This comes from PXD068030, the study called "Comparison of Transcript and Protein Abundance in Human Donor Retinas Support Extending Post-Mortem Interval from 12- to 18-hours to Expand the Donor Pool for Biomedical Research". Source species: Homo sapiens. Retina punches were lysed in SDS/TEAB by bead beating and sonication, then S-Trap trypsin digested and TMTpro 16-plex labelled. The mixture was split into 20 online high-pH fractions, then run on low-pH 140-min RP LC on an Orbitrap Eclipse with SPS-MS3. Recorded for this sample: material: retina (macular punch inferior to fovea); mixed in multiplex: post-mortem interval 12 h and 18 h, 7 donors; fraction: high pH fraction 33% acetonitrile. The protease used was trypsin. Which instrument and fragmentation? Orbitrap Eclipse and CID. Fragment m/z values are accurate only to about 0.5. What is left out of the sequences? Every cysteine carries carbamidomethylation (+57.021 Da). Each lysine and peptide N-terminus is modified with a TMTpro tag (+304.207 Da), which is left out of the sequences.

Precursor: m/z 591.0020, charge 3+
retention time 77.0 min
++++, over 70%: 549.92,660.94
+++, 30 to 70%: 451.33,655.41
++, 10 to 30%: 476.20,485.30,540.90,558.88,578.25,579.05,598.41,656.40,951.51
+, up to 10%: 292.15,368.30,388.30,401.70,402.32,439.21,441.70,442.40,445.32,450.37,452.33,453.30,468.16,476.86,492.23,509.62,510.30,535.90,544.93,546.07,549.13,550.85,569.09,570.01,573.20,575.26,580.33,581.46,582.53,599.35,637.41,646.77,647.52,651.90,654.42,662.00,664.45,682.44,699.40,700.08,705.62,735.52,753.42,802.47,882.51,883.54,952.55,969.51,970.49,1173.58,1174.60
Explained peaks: y_1 +K (451.33); y_2 +F (598.41); y_3 +G (655.41); y_4 +F (802.47); y_5^2+ +S (445.32); b_3 +YLT (682.44); b_4 +A (753.42); b_5 +E (882.51); b_5^2+ (441.70); b_6 +S (969.51); b_6^2+ (485.30); b_7^2+ +F (558.88); b_8 +G (1173.58); b_9^2+ +F (660.94); y_3-H2O (637.41); b_3-H2O (664.45); b_4-H2O (735.52); b_6-H2O (951.51); b_6-H2O^2+ (476.20); b_7-H2O^2+ (549.92); b_8-H2O^2+ (578.25); a_3 (654.42); y_1 isotope (452.33); y_2 isotope (599.35); y_3 isotope (656.40); b_5 isotope (883.54); b_6-H2O isotope (952.55); b_6 isotope (970.49); b_8 isotope (1174.60)
Interpretation: YLTAESFGFK
How sure: firm
Monoisotopic mass: 1769.9849 Da; Precursor error: -0.4 ppm; Explained intensity: 80%; Bond coverage: 7 of 9; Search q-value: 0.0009; Protein match: Fascin-2 (FSCN2, O14926); Protein positions: 23-32; Species: Homo sapiens; Observed mass: 1769.984 Da; Order taken from the database: Y1-T3